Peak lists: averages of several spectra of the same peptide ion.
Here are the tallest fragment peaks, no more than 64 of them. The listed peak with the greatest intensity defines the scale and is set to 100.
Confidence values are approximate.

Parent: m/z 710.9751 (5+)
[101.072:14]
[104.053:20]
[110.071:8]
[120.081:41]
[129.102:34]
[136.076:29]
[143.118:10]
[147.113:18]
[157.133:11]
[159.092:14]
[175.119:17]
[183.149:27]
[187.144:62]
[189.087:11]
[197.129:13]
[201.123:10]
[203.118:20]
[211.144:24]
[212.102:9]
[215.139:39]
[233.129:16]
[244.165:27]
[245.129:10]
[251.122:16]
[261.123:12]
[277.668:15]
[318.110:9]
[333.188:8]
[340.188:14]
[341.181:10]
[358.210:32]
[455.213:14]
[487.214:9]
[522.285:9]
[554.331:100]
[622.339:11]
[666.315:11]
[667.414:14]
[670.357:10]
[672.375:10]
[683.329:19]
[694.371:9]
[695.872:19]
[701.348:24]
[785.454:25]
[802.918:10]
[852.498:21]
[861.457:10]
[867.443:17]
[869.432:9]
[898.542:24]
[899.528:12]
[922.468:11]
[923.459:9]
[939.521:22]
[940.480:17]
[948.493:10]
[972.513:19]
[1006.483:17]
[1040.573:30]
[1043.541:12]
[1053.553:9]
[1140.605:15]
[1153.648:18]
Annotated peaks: 147.113 y1 +K, 244.165 y2 +P, 358.210 y3 +N, 554.331 y5 +PV, 277.668 y5^2, 667.414 y6 +I, 852.498 y8 +GQ, 939.521 y9 +S, 1040.573 y10 +T, 1153.648 y11 +I, 215.139 b2 +TI, 701.348 b7, 869.432 b9 +PA, 940.480 b10 +A, 1053.553 b11 +I, 129.102 y1-H2O, 341.181 y3-NH3, 197.129 b2-H2O, 683.329 b7-H2O, 922.468 b10-H2O, 923.459 b10-NH3, 187.144 a2, 183.149 IP-CO internal, 189.087 TS internal, 211.144 IP internal, 212.102 NP internal, 233.129 PY-CO internal, 245.129 MI internal, 261.123 PY internal, 101.072 immonium Q, 104.053 immonium M, 136.076 immonium Y
Rank 1: TIATENAPAAIGPYVQGVDLGN(+0.98)MIITSGQIPVNPK (confidence 90%)
Modifications: deamidation on N22 | Explained intensity: 62% | Organism: Escherichia coli

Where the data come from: The origin of the sample is Escherichia coli. Peptide fragmentation: HCD.